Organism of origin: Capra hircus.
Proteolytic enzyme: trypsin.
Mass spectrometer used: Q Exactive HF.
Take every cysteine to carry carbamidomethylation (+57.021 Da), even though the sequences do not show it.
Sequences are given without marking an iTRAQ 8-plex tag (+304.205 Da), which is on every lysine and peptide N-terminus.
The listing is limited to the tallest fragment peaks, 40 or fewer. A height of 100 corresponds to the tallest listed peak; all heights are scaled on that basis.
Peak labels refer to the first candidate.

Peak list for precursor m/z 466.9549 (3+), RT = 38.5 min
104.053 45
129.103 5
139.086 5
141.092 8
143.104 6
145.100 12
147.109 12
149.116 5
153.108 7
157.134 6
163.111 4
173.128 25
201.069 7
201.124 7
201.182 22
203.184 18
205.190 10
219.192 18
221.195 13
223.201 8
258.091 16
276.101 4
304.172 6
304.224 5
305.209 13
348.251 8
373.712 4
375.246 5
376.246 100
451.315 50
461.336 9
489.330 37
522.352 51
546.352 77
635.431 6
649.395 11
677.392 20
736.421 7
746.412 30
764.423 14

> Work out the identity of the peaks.
451.315	y1 +K
522.352	y2 +A
635.431	y3 +L
376.246	b1 +A
489.330	b2 +I
546.352	b3 +G
677.392	b4 +M
764.423	b5 +S
746.412	b5-18
348.251	a1
461.336	a2
649.395	a4
173.128	internal SL-28
201.124	internal SL
258.091	internal GMS-18
276.101	internal GMS
104.053	Imm-M
305.209	whole tag

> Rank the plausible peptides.
1) AIGMSLAK, probability 99%

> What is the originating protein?
AU RNA binding methylglutaconyl-CoA hydratase (A0A8C2RZ39), residues 271 to 278 (shared; other genes: 2).